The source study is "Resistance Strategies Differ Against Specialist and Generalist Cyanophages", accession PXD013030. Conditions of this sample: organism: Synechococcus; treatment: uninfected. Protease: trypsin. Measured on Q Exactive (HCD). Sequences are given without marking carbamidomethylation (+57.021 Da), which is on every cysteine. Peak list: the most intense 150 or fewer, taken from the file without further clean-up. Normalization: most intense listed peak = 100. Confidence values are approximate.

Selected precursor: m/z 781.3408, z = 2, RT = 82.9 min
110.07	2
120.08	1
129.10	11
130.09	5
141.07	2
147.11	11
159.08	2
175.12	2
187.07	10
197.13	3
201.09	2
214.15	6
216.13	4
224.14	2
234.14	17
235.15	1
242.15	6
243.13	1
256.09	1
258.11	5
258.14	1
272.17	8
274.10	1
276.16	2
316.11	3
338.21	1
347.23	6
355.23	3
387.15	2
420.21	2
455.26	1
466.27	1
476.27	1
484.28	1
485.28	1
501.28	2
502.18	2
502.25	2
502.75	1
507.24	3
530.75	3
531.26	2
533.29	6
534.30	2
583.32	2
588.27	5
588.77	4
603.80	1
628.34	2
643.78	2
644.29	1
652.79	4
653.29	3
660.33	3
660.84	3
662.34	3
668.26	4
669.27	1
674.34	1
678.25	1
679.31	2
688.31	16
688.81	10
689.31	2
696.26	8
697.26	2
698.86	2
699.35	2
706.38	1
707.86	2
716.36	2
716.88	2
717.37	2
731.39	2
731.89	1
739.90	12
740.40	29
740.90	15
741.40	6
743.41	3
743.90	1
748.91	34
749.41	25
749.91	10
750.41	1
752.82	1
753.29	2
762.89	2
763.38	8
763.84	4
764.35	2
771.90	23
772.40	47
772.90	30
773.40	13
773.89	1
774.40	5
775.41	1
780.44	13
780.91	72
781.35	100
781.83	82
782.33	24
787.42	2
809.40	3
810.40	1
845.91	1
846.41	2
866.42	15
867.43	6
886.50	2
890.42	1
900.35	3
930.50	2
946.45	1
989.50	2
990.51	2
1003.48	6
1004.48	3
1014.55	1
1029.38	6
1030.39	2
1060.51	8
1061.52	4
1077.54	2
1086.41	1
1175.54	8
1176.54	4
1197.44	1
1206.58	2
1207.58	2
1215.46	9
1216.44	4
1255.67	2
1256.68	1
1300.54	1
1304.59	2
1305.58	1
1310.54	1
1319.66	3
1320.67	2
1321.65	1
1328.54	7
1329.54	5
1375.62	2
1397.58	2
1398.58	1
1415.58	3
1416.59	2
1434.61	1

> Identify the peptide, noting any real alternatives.
1) GEAEDGHGFEGELSK (0.99)

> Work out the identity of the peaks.
781.35 [precursor++], 234.14 [y2], 688.31 [y13++], 866.42 [y8], 147.11 [y1], 129.10 [y1-H2O], 688.81 [y13++ iso1], 187.07 [b2], 1215.46 [b12], 1060.51 [y10], 1175.54 [y11], 696.26 [b7], 1328.54 [b13], 347.23 [y3], 867.43 [y8 iso1], 533.29 [y5], 1003.48 [y9], 1029.38 [b10], 258.11 [b3], 588.27 [y11++], 130.09 [y1-NH3], 1329.54 [b13 iso1], 588.77 [y11++ iso1], 668.26 [a7], 652.79 [y12++], 1061.52 [y10 iso1], 216.13 [y2-H2O], 1176.54 [y11 iso1], 662.34 [y6], 809.40 [y7], 900.35 [b9], 530.75 [y10++], 1415.58 [b14], 1004.48 [y9 iso1], 653.29 [y12++ iso1], 316.11 [AED internal], 201.09 [EA internal], 159.08 [a2], 643.78 [y12-H2O++], 689.31 [y13++ iso2], 697.26 [b7 iso1], 753.29 [b8], 1416.59 [b14 iso1], 502.25 [y9++], 531.26 [y10++ iso1], 679.31 [y13-H2O++], 1375.62 [y13], 534.30 [y5 iso1], 502.18 [b5], 387.15 [b4], 110.07 [imm(H)], 644.29 [y12-H2O++ iso1], 235.15 [y2 iso1], 120.08 [imm(F)], 1197.44 [b12-H2O], 502.75 [y9++ iso1], 1300.54 [a13], 1310.54 [b13-H2O], 678.25 [b7-H2O], 476.27 [y4], 810.40 [y7 iso1], 1086.41 [b11], 243.13 [EL internal], 752.82 [y14++]
Another precursor seems to contribute: QLLEM[+15.9949]RPGLSGSEK (2+, m/z 780.91): 242.15 [b2], 276.16 [y2], 355.23 [b3], 420.21 [y4], 484.28 [b4], 507.24 [y5], 774.40 [y8], 930.50 [y9], 1077.54 [y10], 1206.58 [y11], 1319.66 [y12]